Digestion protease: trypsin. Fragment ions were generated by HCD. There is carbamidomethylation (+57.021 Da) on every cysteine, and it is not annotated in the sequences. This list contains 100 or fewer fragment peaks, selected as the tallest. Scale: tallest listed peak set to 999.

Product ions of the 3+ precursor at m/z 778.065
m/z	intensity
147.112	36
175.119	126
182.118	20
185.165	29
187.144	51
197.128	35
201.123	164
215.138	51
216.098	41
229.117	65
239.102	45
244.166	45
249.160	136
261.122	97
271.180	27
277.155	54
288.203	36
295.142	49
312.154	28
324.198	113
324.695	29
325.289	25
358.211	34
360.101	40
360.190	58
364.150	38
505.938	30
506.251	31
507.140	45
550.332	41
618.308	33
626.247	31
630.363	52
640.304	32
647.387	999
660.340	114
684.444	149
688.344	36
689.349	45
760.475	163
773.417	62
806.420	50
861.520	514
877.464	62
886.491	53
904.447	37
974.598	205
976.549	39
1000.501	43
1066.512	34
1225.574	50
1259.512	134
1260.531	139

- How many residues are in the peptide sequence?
  19 residues long.

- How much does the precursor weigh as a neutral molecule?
  (m/z − 1.00728) × 3 = 2331.173 Da.

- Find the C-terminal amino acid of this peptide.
  R, that is, arginine.

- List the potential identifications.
  YLSEFLM[Oxidation]DEDVITLPYVLR (high, 99%)

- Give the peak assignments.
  [(175.119, "y(1)"), (187.144, "IT-CO internal"), (197.128, "IT-H2O internal"), (201.123, "LS internal"), (215.138, "IT internal"), (249.160, "a(2)"), (261.122, "PY internal"), (271.180, "y(2)-NH3"), (277.155, "b(2)"), (288.203, "y(2)"), (324.198, "y(5)++"), (360.101, "DED internal"), (360.190, "PYV internal"), (364.150, "SEF internal"), (507.140, "M[Oxidation]DED internal"), (550.332, "y(4)"), (630.363, "y(5)-NH3"), (647.387, "y(5)"), (760.475, "y(6)"), (861.520, "y(7)"), (974.598, "y(8)"), (1259.512, "b(10)")]

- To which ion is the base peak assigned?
  m/z 647.387, ion y(5), the last 5 residues (PYVLR), charge 1+.